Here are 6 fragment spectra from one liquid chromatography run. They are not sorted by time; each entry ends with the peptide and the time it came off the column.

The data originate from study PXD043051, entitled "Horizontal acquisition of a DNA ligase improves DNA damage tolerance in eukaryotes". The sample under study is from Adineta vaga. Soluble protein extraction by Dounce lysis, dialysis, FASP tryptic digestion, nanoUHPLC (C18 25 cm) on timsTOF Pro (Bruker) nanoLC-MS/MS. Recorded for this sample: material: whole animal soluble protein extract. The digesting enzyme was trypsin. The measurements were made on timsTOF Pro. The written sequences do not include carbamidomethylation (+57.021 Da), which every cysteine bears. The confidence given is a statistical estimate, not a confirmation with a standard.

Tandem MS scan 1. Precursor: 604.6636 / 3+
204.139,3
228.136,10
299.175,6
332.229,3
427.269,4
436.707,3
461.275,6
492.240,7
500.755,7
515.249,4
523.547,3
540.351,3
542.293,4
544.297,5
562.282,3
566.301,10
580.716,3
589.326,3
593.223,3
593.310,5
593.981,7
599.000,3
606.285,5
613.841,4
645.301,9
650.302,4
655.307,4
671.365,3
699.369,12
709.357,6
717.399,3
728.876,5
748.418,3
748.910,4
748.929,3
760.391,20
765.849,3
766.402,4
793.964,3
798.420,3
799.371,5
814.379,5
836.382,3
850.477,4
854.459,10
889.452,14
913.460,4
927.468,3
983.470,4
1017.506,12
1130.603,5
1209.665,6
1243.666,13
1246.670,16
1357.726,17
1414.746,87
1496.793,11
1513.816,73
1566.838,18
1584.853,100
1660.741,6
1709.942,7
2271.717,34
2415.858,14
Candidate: NLAVGNLLQQHYEKGK (99%)
What each peak is: b2 (228.14) | b3 (299.18) | y3 (332.23) | y4 (461.28) | y8-NH3++ (500.76) | y10-NH3++ (613.84) | y12-NH3++ (699.37) | y13-H2O++ (748.42) | y13-NH3++ (748.91) | y7 (889.45) | y8 (1017.51) | y9 (1130.60) | y10 (1243.67) | y11 (1357.73) | y12 (1414.75) | y13-NH3 (1496.79) | y13 (1513.82) | y14-H2O (1566.84) | y14 (1584.85)
tR = 38.8 min

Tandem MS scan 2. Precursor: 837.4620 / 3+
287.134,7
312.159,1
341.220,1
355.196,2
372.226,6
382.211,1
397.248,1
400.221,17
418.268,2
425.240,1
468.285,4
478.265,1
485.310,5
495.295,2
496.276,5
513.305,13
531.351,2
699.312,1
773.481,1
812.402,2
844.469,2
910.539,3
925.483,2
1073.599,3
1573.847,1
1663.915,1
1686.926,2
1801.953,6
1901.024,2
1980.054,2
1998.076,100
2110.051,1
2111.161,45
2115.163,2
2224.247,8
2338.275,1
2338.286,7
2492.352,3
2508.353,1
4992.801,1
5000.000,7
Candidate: TANILPVDLNCLLYHLEITLGK (99%)
What each peak is: b3 (287.13) | int PVD (312.16) | int NIL (341.22) | a4 (372.23) | b4-H2O (382.21) | b4 (400.22) | y4 (418.27) | int LPVD (425.24) | a5 (485.31) | b5-H2O (495.30) | b5-NH3 (496.28) | b5 (513.31) | y5 (531.35) | int PVDLNC (699.31) | y7 (773.48) | y8 (910.54) | y9 (1073.60) | y13 (1573.85) | y14 (1686.93) | y15 (1801.95) | y16 (1901.02) | y17 (1998.08) | y18 (2111.16) | y19 (2224.25) | y20 (2338.29)
tR = 99.2 min

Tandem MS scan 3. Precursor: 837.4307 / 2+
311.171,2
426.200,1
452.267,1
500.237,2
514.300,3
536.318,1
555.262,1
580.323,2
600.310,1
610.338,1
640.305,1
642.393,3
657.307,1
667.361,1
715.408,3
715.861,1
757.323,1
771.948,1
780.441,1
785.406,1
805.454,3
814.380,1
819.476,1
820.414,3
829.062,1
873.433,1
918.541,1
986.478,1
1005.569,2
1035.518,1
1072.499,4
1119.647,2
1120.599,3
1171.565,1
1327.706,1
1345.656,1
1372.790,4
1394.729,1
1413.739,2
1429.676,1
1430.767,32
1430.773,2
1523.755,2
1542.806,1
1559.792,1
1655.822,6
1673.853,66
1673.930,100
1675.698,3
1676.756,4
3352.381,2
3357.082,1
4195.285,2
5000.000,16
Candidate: NEPNVDSLYKPIER (99%)
What each peak is: y4 (514.30) | y10++ (610.34) | y5 (642.39) | y11++ (667.36) | y6 (805.45) | y7 (918.54) | y8 (1005.57) | y9 (1120.60) | y12-NH3 (1413.74) | y12 (1430.77) | y13 (1559.79) | prec (1673.85)
tR = 43.6 min

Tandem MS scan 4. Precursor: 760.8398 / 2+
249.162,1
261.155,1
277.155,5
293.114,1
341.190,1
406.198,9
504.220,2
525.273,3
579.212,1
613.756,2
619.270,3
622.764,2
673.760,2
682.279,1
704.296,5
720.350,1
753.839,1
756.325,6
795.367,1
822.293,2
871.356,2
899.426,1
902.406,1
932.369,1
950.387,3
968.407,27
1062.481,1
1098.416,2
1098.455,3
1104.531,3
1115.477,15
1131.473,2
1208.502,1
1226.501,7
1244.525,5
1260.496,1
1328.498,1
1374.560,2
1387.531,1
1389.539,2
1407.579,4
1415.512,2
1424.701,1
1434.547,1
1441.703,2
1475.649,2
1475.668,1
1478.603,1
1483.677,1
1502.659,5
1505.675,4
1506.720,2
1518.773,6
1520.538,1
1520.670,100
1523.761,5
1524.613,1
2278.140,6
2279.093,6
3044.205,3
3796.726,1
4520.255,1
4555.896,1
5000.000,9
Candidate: LYEFPDHNDENK (99%)
What each peak is: a2 (249.16) | y2 (261.16) | b2 (277.16) | b3 (406.20) | int PDHND (579.21) | y10-H2O++ (613.76) | y5 (619.27) | y10++ (622.76) | y11++ (704.30) | y6 (756.33) | y7 (871.36) | b7 (902.41) | y8 (968.41) | y9-NH3 (1098.46) | y9 (1115.48) | b9 (1131.47) | y10-H2O (1226.50) | y10 (1244.53) | b11 (1374.56) | y11 (1407.58) | prec (1520.67)
tR = 28.4 min

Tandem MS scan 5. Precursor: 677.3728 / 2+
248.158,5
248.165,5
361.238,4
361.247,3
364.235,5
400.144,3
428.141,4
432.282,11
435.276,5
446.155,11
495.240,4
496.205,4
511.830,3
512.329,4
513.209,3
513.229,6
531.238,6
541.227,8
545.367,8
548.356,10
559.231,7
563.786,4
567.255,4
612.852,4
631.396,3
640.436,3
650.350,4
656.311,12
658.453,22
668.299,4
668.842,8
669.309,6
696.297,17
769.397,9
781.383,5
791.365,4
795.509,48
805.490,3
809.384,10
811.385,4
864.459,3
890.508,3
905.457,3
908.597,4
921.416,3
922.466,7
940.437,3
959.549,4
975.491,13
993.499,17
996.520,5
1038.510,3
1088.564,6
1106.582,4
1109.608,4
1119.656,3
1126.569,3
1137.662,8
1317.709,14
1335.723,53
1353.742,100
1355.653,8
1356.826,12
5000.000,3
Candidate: ESDNIHIIALTK (99%)
What each peak is: y2 (248.16) | y3 (361.25) | int IHI (364.24) | b4-H2O (428.14) | y4 (432.28) | int HIIA (435.28) | b4 (446.16) | y9++ (511.83) | a5 (531.24) | b5-H2O (541.23) | y5 (545.37) | b5 (559.23) | y11++ (612.85) | y6-H2O (640.44) | y6 (658.45) | a6 (668.30) | b6 (696.30) | a7 (781.38) | b7-H2O (791.37) | y7 (795.51) | b7 (809.38) | y8 (908.60) | b8 (922.47) | b9-H2O (975.49) | b9 (993.50) | b10-H2O (1088.56) | b10 (1106.58) | y10-H2O (1119.66) | y10 (1137.66) | prec (1353.74)
tR = 42.6 min

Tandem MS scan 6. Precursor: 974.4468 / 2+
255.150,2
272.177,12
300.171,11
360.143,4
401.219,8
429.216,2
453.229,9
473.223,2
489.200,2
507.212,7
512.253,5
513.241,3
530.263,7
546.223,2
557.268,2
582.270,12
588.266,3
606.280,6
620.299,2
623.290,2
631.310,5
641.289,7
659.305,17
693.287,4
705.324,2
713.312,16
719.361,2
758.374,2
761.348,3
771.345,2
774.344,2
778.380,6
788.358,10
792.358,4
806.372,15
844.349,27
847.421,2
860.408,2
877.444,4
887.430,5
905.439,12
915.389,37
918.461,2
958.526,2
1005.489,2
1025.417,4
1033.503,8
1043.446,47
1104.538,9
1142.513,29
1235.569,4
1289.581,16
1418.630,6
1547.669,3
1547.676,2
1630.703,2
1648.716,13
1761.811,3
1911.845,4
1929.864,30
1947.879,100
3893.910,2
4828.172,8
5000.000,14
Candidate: WLTEEFVQAMMEFMR (99%)
What each peak is: a2 (272.18) | b2 (300.17) | int TEE (360.14) | b3 (401.22) | y3 (453.23) | int LTEE (473.22) | int TEEF (507.21) | b4-H2O (512.25) | b4 (530.26) | y4 (582.27) | a5 (631.31) | b5-H2O (641.29) | b5 (659.31) | y5 (713.31) | y12++ (774.34) | a6 (778.38) | b6-H2O (788.36) | b6 (806.37) | y6 (844.35) | a7 (877.44) | b7-H2O (887.43) | b7 (905.44) | y7 (915.39) | b8 (1033.50) | y8 (1043.45) | b9 (1104.54) | y9 (1142.51) | b10 (1235.57) | y10 (1289.58) | y11 (1418.63) | y12 (1547.67) | y13-H2O (1630.70) | y13 (1648.72) | y14 (1761.81) | prec (1947.88)
tR = 101.7 min